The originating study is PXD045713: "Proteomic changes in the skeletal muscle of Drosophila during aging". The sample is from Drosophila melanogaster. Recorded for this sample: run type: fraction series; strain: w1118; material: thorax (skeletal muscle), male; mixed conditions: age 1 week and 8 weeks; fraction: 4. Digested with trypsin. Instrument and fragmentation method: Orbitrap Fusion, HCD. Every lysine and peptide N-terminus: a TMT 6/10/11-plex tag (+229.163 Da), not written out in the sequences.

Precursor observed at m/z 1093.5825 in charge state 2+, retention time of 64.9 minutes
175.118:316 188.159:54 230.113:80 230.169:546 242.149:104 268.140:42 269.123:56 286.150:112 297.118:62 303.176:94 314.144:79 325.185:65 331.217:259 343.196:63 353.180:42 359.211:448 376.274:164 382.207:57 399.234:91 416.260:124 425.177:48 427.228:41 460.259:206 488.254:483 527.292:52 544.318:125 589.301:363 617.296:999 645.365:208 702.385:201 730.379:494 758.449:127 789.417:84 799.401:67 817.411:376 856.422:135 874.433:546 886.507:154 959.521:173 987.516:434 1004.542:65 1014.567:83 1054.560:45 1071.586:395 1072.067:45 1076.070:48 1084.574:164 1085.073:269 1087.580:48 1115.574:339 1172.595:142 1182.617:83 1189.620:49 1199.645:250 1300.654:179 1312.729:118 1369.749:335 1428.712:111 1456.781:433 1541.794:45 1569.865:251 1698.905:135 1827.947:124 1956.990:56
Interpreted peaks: 175.12 y(1) | 303.18 y(2) | 416.26 y(3) | 544.32 y(4) | 645.37 y(5) | 758.45 y(6) | 886.51 y(7) | 1014.57 y(8) | 1071.59 y(9) | 1199.65 y(10) | 1312.73 y(11) | 1369.75 y(12) | 1456.78 y(13) | 1569.87 y(14) | 1698.91 y(15) | 1827.95 y(16) | 359.21 b(1) | 488.25 b(2) | 617.30 b(3) | 730.38 b(4) | 817.41 b(5) | 874.43 b(6) | 987.52 b(7) | 1115.57 b(8) | 1172.60 b(9) | 1300.65 b(10) | 1428.71 b(11) | 1541.79 b(12) | 286.15 y(2)-NH3 | 399.23 y(3)-NH3 | 527.29 y(4)-NH3 | 1054.56 y(9)-NH3 | 1182.62 y(10)-NH3 | 799.40 b(5)-H2O | 856.42 b(6)-H2O | 331.22 a(1) | 460.26 a(2) | 589.30 a(3) | 702.39 a(4) | 789.42 a(5) | 959.52 a(7) | 1087.58 a(8) | 1084.57 parent-H2O²⁺ | 1085.07 parent-NH3²⁺ | 230.11 internal TQ | 242.15 internal LQ | 314.14 internal QGQ | 325.19 internal QLT-H2O | 343.20 internal QLT | 427.23 internal LQGQ | 230.17 intact tag
Plausible peptides:
1) EEELSGLQGQQLTQLQR | 99%
Molecular formula: C89[13C]4H157N26[15N]O33; Mass error: -1.7 ppm; Share of listed intensity explained: 93%; Bonds covered: 16 of 16; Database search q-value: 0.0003; Protein's organism: Drosophila melanogaster; Precursor neutral mass: 2185.150 Da; Stretches of unproven order: none